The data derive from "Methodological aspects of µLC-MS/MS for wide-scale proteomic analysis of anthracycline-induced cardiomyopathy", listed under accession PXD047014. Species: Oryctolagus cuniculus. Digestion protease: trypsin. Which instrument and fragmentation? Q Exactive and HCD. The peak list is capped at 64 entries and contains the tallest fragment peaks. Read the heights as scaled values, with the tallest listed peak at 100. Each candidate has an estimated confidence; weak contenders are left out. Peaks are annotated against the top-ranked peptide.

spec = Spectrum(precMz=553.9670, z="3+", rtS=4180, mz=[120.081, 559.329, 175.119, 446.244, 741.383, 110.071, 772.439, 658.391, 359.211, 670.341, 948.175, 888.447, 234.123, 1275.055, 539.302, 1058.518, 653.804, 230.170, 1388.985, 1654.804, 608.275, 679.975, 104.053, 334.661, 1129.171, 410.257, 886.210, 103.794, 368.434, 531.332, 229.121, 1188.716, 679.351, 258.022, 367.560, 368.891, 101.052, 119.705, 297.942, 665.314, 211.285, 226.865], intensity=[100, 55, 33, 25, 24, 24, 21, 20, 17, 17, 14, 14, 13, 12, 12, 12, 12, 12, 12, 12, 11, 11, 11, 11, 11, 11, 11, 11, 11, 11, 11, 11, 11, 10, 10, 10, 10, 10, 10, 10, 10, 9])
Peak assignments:
- y1 +R, 175.119
- y4 +QHV, 539.302
- y5 +M, 670.341
- y6 +A, 741.383
- y7 +F, 888.447
- b1 +[+229.1629]-E, 359.211
- b2 +S, 446.244
- b3 +L, 559.329
- b4 +V, 658.391
- b5 +N, 772.439
- a3, 531.332
- immonium M, 104.053
- immonium H, 110.071
- immonium F, 120.081
- intact tag, 230.170
Interpretation: [+229.1629]-ESLVNFAMQHVR
Conf.: 99%
PTMs: a TMT 6/10/11-plex tag on the N-terminus
Monoisotopic mass: 1658.8766 Da
Cleavages seen: 9 of 11
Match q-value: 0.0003
Organism: Oryctolagus cuniculus